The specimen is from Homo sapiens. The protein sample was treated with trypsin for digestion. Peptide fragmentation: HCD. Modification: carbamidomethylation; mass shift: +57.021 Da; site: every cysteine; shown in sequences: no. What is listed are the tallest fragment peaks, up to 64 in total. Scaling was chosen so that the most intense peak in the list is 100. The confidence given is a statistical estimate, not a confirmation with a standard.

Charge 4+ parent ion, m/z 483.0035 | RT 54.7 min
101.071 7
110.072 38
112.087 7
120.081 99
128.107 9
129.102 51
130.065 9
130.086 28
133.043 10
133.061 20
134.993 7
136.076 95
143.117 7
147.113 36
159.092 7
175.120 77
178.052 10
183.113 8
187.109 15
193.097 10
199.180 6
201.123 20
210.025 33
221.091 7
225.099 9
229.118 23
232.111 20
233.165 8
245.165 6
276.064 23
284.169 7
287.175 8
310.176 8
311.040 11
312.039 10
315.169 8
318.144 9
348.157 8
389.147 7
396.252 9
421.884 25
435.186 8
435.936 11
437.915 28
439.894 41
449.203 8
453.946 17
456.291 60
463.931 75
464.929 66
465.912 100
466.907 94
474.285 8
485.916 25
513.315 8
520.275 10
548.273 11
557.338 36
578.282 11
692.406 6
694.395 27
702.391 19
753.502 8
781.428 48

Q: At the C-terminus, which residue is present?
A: Arginine, i.e. R.

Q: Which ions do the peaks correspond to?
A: y1 +R 175.120, y4 +PAL 456.291, y5 +T 557.338, y6 +H 694.395, y7 +S 781.428, y10²⁺ +DCV 578.282, b2 +LD 229.118, b5 +VYG 548.273, b3-H2O 310.176, a2 201.123, a5 520.275, int. LDC 389.147, int. DVYG 435.186, H immonium 110.072, R-NH3 immonium 112.087, C(cam) immonium 133.043, Y immonium 136.076

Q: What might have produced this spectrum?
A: LDVYGILDCVSHTPALR (99%)

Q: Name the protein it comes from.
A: Glutathione S-transferase omega-2 (GSTO2, Q9H4Y5), residues 185 to 201.

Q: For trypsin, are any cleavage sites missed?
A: There are none.

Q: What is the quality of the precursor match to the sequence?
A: Computed m/z 483.0029, giving +1.2 ppm error.

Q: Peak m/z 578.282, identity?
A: The ion y10²⁺ gives the peak at m/z 578.282; it corresponds to the last 10 residues (DCVSHTPALR), charge 2+.